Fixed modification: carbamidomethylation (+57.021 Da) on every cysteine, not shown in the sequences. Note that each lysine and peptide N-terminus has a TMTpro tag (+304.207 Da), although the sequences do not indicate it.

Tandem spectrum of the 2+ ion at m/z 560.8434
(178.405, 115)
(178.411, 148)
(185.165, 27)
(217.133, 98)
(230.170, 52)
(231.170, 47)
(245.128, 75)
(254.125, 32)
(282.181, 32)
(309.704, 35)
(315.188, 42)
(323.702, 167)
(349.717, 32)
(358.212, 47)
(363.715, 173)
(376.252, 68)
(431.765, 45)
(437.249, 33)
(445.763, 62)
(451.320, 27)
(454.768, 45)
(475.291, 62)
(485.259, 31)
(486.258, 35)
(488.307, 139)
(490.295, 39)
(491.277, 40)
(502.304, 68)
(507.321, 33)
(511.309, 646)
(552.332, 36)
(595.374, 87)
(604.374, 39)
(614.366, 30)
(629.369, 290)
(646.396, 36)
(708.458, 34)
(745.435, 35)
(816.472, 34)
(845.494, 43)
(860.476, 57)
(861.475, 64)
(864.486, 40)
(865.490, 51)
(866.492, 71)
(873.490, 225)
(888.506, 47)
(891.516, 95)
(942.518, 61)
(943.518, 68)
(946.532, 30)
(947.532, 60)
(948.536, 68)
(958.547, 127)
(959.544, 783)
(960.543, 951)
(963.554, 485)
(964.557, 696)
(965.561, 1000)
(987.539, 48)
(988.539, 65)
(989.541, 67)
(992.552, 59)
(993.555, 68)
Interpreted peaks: 231.170 is y2 +LV | 475.291 is y4 +PF | 745.435 is y6 +NR | 376.252 is b1 +A | 490.295 is b2 +N | 646.396 is b3 +R | 445.763 is b5++ +PF | 502.304 is b6++ +L | 614.366 is y5-NH3 | 629.369 is b3-NH3 | 363.715 is b4-NH3++ | 873.490 is b5-NH3 | 437.249 is b5-NH3++ | 552.332 is parent-NH3++
First choice: ANRPFLV (prob. 50%)

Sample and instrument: The biological material was derived from Homo sapiens. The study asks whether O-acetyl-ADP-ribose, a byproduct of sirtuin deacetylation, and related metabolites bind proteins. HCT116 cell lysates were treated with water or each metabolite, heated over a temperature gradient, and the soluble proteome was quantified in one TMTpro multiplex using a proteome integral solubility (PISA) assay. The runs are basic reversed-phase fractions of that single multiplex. Conditions of this sample: strain: HCT116; material: cell lysate; extract: soluble fraction after 48-58 °C heat gradient; multiplexed treatments: water control, O-acetyl-ADP-ribose, ADP-ribose, nicotinamide, NAD, AMP (1 mM each). The digestion used trypsin. MS/MS on Orbitrap Fusion Lumos, fragmentation by HCD.